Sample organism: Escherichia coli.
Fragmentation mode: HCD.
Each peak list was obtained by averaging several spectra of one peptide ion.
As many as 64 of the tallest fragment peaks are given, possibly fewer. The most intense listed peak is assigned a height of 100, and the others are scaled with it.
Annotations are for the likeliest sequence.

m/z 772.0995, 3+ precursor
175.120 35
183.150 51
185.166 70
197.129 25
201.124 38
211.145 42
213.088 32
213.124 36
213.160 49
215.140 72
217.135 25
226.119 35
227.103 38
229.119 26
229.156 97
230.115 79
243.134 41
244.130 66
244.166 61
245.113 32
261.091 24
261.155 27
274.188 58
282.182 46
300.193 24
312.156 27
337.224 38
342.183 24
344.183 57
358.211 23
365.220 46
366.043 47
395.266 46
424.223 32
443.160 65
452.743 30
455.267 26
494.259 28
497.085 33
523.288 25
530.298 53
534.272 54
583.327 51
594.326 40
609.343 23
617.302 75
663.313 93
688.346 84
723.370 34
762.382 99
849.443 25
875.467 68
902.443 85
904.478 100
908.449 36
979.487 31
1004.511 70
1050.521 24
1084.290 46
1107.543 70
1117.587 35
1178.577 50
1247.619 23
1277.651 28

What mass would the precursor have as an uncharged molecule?
Taking the proton mass 1.00728 off the m/z and then multiplying by 3 gives 2313.277 Da.

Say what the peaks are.
185.166 = a2; 213.160 = b2; 244.130 = y2-NH3; 261.155 = y2; 424.223 = y3; 523.288 = y4; 723.370 = y6; 908.449 = y8; 979.487 = y9; 1050.521 = y10; 1107.543 = y11; 1178.577 = y12; 1277.651 = y13

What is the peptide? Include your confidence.
VLAM(+15.99)LVPALLVAGAANAAEVYNK
Estimated confidence: almost certain, 98%